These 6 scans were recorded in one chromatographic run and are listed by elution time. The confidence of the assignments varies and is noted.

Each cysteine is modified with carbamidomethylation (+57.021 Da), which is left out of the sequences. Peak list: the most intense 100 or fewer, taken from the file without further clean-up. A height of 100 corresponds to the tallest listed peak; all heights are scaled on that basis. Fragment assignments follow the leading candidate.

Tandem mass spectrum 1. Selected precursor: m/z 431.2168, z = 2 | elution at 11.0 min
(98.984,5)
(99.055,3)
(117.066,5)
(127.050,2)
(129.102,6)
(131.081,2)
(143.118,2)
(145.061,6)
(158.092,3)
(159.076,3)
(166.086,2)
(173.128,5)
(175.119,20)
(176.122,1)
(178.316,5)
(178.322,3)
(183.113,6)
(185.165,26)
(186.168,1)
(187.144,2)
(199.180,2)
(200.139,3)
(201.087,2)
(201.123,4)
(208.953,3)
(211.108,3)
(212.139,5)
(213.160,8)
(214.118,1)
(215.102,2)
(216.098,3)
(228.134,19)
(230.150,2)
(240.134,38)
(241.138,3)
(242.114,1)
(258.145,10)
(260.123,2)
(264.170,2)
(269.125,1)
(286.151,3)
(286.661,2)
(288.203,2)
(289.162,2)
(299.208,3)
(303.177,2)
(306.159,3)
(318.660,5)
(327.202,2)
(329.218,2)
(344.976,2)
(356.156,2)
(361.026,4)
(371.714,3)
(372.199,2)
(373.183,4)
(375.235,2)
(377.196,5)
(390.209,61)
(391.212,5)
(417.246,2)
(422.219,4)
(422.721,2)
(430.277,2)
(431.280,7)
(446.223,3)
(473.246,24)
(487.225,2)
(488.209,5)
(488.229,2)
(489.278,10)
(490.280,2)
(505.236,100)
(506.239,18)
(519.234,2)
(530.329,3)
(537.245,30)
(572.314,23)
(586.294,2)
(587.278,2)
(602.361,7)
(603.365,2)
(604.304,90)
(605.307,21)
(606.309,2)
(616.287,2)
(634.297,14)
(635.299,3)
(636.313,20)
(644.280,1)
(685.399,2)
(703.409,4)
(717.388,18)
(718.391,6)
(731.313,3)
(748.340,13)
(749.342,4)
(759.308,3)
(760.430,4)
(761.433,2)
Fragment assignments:
ion	m/z
y1 +R	175.119
y2 +M	306.159
y3 +A	377.196
y5 +EQ	634.297
y6 +N	748.340
b2 +LN	228.134
y1-NH3	158.092
y5-H2O	616.287
y6-NH3	731.313
b2-NH3	211.108
a2	200.139
y1 isotope	176.122
y5 isotope	635.299
y6 isotope	749.342
Peptide candidates:
1. LNEQAMR 75%
Probable co-eluting peptide: TGTLNTVR (2+), giving b2 159.076, b3 260.123, y3 375.235, y4 489.278, y5 602.361, y6 703.409, y7 760.430

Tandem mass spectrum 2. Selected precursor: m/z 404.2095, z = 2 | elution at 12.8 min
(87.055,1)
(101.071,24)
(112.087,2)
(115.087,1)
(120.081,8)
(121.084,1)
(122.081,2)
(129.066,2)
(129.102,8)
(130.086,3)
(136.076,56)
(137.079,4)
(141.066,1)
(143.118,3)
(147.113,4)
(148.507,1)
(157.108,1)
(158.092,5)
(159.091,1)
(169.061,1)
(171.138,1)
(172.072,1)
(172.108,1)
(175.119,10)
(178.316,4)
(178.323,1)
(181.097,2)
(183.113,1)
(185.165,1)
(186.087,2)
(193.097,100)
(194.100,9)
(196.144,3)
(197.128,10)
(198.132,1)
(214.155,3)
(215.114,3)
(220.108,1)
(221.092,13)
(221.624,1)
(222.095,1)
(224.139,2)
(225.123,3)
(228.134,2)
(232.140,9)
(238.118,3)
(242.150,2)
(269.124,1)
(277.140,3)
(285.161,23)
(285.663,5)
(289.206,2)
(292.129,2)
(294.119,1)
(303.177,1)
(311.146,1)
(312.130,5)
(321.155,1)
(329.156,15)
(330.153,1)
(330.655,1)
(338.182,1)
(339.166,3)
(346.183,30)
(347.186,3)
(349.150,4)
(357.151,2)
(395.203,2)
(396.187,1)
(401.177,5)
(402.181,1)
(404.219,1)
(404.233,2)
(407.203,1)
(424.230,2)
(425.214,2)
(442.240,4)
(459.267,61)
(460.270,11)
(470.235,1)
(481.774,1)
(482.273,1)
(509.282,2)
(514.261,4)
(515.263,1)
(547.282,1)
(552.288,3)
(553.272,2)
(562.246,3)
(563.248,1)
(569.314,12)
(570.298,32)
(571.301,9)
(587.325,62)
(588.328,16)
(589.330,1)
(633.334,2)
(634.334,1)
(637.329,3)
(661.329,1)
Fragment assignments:
ion	m/z
y1 +R	175.119
y2 +G	232.140
y3 +N	346.183
y4 +L	459.267
y5 +Q	587.325
b2 +GY	221.092
b3 +Q	349.150
y1-H2O	157.108
y1-NH3	158.092
y2-NH3	215.114
y3-NH3	329.156
y4-NH3	442.240
y4-NH3 2+	221.624
y5-NH3	570.298
a2	193.097
a3	321.155
parent-H2O 2+	395.203
int. NG	172.072
int. QL-CO	214.155
int. LN	228.134
int. QL	242.150
int. YQ	292.129
imm(N)	87.055
imm(Q)	101.071
imm(R-NH3)	112.087
imm(Y)	136.076
imm(Y) isotope	137.079
a2 isotope	194.100
b2 isotope	222.095
y3 isotope	347.186
y4 isotope	460.270
y5-NH3 isotope	571.301
y5 isotope	588.328
y5 2nd isotope	589.330
Peptide candidates:
1. GYQLNGR 90%
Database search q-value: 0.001

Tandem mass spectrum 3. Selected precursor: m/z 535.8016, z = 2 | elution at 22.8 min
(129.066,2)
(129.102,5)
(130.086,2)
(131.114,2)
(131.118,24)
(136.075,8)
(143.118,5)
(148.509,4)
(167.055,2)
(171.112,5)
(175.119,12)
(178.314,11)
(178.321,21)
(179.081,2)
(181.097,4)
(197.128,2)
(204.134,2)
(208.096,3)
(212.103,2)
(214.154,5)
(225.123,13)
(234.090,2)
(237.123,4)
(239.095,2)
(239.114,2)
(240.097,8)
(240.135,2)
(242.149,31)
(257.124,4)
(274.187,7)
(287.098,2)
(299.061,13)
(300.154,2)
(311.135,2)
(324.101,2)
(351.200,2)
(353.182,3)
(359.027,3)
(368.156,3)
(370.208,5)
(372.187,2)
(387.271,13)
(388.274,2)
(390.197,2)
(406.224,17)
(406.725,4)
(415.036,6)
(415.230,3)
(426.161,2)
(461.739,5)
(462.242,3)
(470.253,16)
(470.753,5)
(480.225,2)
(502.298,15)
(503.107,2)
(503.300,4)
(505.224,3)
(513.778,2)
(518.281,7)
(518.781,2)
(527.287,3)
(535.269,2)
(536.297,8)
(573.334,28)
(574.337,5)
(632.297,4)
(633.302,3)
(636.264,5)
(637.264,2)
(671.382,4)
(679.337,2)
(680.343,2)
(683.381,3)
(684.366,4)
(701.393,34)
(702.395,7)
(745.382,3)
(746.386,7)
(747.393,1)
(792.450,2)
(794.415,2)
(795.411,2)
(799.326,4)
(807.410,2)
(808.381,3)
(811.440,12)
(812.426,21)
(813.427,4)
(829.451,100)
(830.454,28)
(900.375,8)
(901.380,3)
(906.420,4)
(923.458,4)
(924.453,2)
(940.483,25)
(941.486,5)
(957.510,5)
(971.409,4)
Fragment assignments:
ion	m/z
y1 +R	175.119
y2 +V	274.187
y3 +I	387.271
y4 +D	502.298
y5 +A	573.334
y6 +Q	701.393
y6 2+	351.200
y7 +Q	829.451
y7 2+	415.230
y8 +Q	957.510
b2 +LQ	242.149
b3 +Q	370.208
y6-H2O	683.381
y6-NH3	684.366
y7-H2O	811.440
y7-NH3	812.426
y7-H2O 2+	406.224
y8-NH3	940.483
y8-H2O 2+	470.253
b2-NH3	225.123
b3-NH3	353.182
a2	214.154
parent-NH3 2+	527.287
int. QQ	257.124
int. ADI	300.154
y3 isotope	388.274
y7-H2O 2+ isotope	406.725
y8-H2O 2+ isotope	470.753
y4 isotope	503.300
y5 isotope	574.337
y6 isotope	702.395
y7-NH3 isotope	813.427
y7 isotope	830.454
y8-NH3 isotope	941.486
Peptide candidates:
1. LQQQADIVR 99%
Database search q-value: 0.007

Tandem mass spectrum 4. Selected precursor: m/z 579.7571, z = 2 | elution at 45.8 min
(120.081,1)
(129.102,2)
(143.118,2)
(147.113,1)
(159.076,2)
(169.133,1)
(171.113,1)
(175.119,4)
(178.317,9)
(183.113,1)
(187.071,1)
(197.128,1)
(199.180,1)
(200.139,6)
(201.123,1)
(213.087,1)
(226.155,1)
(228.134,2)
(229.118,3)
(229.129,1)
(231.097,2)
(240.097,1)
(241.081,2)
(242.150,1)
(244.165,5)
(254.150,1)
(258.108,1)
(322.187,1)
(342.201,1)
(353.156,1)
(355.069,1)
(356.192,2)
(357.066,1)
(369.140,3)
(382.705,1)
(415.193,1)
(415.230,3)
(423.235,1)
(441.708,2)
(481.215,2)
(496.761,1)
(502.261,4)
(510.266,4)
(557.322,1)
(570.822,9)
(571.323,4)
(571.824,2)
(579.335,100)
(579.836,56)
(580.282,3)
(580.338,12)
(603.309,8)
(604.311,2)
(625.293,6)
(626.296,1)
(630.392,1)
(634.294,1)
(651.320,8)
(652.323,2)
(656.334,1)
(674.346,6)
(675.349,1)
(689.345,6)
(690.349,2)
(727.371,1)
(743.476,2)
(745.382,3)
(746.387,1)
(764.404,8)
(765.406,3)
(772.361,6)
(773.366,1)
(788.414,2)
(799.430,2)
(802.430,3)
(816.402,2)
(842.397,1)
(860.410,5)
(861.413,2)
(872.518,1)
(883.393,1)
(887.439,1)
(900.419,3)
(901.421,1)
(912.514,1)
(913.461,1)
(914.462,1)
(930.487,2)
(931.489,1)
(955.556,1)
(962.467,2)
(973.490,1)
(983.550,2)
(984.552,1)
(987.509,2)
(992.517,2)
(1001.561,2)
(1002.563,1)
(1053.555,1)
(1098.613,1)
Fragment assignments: nothing assigned
Peptide candidates: not identified
Some peaks fit a peptide that may have been co-isolated: REELGTLLAR (2+), giving y1 175.119, b3 415.193, y6 630.392, y7 743.476, b7 799.430, y8 872.518, b8 912.514, b9 983.550, y9 1001.561

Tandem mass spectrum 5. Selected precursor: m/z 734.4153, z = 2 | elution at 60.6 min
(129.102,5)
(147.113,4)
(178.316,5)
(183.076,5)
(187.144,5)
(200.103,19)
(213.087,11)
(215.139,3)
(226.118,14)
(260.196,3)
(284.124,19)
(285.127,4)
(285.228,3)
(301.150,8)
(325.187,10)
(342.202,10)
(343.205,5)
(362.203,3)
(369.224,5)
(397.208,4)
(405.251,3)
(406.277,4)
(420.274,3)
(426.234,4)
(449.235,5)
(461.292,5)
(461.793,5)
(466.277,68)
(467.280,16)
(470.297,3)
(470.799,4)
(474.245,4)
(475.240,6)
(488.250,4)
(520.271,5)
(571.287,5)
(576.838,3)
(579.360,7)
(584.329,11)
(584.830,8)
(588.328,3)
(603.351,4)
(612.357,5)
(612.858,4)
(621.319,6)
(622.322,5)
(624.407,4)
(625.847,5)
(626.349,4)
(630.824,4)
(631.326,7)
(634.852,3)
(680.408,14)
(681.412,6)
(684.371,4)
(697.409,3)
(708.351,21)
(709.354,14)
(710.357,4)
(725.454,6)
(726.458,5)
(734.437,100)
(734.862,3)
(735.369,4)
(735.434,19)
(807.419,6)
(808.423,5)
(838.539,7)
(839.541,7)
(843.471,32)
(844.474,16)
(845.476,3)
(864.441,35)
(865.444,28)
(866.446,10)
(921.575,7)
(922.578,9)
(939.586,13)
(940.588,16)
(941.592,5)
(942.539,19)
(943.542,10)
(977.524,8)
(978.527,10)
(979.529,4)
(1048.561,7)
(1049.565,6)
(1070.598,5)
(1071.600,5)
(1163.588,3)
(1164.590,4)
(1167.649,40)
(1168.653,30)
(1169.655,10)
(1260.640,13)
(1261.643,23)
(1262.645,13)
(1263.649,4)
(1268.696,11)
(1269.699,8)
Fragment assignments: nothing assigned
Peptide candidates: no confident match
Some peaks fit a peptide that may have been co-isolated: AQTPQVYTIPPPR (2+), giving b2 200.103, b3 301.150, y3 369.224, y4 466.277, y5 579.360, y6 680.408, y7 843.471, y8 942.539, y9 1070.598, y10 1167.649, y11 1268.696

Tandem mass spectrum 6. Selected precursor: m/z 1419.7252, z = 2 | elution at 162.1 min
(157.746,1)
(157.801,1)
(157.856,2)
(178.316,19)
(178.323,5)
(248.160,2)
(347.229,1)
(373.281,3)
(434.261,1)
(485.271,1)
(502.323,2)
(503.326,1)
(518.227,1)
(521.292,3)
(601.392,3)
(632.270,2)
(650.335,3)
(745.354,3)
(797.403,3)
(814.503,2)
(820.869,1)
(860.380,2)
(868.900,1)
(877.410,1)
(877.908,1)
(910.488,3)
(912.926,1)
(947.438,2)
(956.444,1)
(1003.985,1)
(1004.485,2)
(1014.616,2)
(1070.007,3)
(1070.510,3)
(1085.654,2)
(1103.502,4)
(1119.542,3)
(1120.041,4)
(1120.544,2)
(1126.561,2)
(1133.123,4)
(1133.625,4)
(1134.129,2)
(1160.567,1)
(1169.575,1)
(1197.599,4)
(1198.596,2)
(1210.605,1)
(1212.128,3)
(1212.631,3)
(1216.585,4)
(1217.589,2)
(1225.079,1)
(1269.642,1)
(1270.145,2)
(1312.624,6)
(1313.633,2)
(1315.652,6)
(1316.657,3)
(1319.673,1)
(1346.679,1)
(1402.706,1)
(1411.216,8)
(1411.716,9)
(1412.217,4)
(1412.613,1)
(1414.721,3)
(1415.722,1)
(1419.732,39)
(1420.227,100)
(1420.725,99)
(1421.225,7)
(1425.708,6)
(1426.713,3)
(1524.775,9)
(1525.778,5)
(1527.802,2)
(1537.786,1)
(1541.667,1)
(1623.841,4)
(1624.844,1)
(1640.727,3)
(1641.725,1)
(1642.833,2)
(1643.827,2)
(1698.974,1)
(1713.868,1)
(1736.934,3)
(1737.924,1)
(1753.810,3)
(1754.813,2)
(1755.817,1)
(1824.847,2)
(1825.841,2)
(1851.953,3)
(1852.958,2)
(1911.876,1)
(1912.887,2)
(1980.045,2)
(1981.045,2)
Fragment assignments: nothing assigned
Peptide candidates: no peptide assigned
Some peaks fit a peptide that may have been co-isolated: MAVDTNLDKDLVVLDASELFESSVTK (2+), giving y2 248.160, y3 347.229, y4 434.261, b5 518.227, y5 521.292, b6 632.270, y6 650.335, b7 745.354, y7 797.403, b8 860.380, y8 910.488, b10 1103.502, y10 1126.561, y11 1197.599, b11 1216.585, y12 1312.624, b12 1315.652, b13 1414.721, y13 1425.708, y14 1524.775, b14 1527.802, y15 1623.841, b15 1642.833, b16 1713.868, y16 1736.934, y17 1851.953, y18 1980.045

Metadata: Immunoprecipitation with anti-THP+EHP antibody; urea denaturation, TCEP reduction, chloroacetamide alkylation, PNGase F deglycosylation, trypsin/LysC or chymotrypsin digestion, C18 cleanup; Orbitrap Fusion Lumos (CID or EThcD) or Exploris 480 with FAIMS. Recorded for this sample: organism: Homo sapiens; method: Orbitrap Fusion Lumos, trypsin digest, EThcD. enzyme=trypsin. Fragmentation technique: HCD.